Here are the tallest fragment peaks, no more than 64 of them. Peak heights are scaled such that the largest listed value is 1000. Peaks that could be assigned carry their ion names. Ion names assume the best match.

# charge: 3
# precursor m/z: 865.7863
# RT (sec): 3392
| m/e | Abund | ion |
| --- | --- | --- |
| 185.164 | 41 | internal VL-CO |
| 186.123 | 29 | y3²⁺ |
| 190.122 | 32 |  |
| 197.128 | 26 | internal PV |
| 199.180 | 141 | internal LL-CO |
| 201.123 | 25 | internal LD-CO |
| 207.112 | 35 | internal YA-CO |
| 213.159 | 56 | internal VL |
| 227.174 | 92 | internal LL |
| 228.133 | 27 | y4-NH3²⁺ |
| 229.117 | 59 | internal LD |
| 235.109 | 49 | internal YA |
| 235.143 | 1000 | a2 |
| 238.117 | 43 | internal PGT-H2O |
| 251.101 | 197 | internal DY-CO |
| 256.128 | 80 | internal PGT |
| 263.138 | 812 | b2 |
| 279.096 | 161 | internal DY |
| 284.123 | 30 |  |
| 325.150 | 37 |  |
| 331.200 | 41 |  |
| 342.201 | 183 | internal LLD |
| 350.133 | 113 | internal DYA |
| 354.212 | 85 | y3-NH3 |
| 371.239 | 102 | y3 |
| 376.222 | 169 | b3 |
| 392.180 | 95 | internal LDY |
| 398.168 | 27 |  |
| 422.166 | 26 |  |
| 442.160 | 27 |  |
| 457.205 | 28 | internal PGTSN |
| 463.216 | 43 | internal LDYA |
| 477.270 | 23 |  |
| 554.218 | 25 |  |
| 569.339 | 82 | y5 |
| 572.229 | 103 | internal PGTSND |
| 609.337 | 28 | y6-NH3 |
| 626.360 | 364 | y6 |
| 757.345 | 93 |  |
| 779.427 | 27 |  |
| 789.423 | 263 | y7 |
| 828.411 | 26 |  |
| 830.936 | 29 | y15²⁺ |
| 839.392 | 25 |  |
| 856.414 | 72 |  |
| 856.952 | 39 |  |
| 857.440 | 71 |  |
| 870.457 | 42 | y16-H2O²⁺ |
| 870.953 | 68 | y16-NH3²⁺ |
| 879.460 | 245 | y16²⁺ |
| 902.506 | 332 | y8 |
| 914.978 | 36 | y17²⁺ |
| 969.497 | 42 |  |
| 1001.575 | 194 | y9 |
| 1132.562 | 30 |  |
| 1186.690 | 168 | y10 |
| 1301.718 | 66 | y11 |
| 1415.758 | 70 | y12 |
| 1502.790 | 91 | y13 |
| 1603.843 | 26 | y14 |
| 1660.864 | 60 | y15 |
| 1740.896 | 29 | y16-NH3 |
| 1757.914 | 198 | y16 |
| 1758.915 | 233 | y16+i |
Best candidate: YVLLDYAPGTSNDK(cam)VLYGPTPVR
Posterior probability: 90%
Chemical formula: C119H183N29O36 | Calculated mass: 2594.3381 Da | Share of listed intensity explained: 90% | Neutral mass: 2594.337 Da | Residues the ladder does not order: Y1-V2, L4-Y6, P19-T20, P21-R23

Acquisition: Protein cleavage by trypsin. Dissociation method: HCD.